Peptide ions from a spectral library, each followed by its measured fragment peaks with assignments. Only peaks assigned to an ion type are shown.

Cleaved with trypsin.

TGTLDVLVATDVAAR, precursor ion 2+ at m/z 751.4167
158.092 <16>(y1-NH3) 159.076 <21>(b2) 175.118 <59>(y1) 242.112 <18>(b3-H2O) 242.149 <14>(internal-VAA)
260.123 <25>(b3) 284.195 <13>(internal-LVA) 416.259 <23>(y4) 470.222 <17>(b5-H2O) 488.235 <16>(b5)
569.289 <15>(b6-H2O) 632.330 <28>(y6) 703.370 <82>(y7) 802.440 <89>(y8) 915.521 <100>(y9)
1014.592 <36>(y10) 1129.619 <41>(y11)
Est. probability: 99%

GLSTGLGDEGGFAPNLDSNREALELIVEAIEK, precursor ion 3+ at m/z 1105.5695
120.081 <22>(imm. F) 129.102 <20>(y1-H2O) 143.118 <39>(a2) 147.112 <15>(y1) 171.112 <31>(b2)
201.122 <9>(internal-LS) 228.097 <19>(internal-STG-H2O) 228.134 <14>(internal-NL) 240.134 <19>(b3-H2O) 243.134 <8>(internal-LE)
246.108 <10>(internal-STG) 258.144 <31>(b3) 276.154 <19>(y2) 286.139 <8>(internal-LGD) 296.159 <11>(internal-EAL-H2O)
300.154 <12>(internal-VEA) 314.169 <12>(internal-EAL) 341.181 <19>(b4-H2O) 343.162 <9>(internal-NLD) 388.217 <9>(a5)
389.239 <19>(y3) 398.202 <32>(b5-H2O) 416.213 <17>(b5) 427.254 <9>(internal-ALEL) 440.212 <8>(internal-PNLD)
460.276 <35>(y4) 501.302 <20>(a6) 511.287 <19>(b6-H2O) 529.299 <9>(b6) 589.318 <28>(y5)
688.386 <27>(y6) 801.470 <12>(y7) 857.472 <19>(y15++) 914.558 <11>(y8) 914.983 <16>(y16++)
971.535 <10>(y17++) 1043.604 <9>(y9) 1068.570 <9>(y19-NH3++) 1077.073 <97>(y19++) 1112.592 <48>(y20++)
1186.128 <18>(y21++) 1214.638 <18>(y22++) 1243.149 <53>(y23++) 1298.666 <12>(y24-H2O++) 1307.670 <24>(y24++)
1308.170 <44>(y24++ isotope) 1365.182 <16>(y25++) 1393.692 <53>(y26++) 1394.193 <100>(y26++ isotope) 1478.748 <12>(y28++)
1479.245 <28>(y28++ isotope) 1713.928 <8>(y15)
Est. probability: 99%